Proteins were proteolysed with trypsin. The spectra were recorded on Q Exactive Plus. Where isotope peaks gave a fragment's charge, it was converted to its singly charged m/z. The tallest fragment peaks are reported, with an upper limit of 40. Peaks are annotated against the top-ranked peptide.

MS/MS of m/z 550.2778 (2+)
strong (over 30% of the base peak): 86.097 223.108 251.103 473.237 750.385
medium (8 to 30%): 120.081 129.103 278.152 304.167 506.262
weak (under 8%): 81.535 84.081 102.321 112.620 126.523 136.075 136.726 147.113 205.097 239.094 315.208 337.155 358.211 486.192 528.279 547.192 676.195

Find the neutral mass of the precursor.
Take the m/z, subtract 1.00728, multiply what remains by 2, and you get 1098.541 Da.

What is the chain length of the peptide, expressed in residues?
Peptide length = 9 residues.

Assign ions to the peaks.
84.081 imm K-NH3 | 86.097 imm L/I | 120.081 imm F | 129.103 y1-H2O | 136.075 imm Y | 147.113 y1 | 223.108 a2 | 251.103 b2 | 278.152 y2 | 358.211 internal PFL | 473.237 internal PFLD | 506.262 y4 | 750.385 y6

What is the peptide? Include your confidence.
SYVPFLDMK (prob. 99%)

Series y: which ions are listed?
y1, y2, y4 and y6.

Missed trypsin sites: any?
It has none.

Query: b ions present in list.
b2.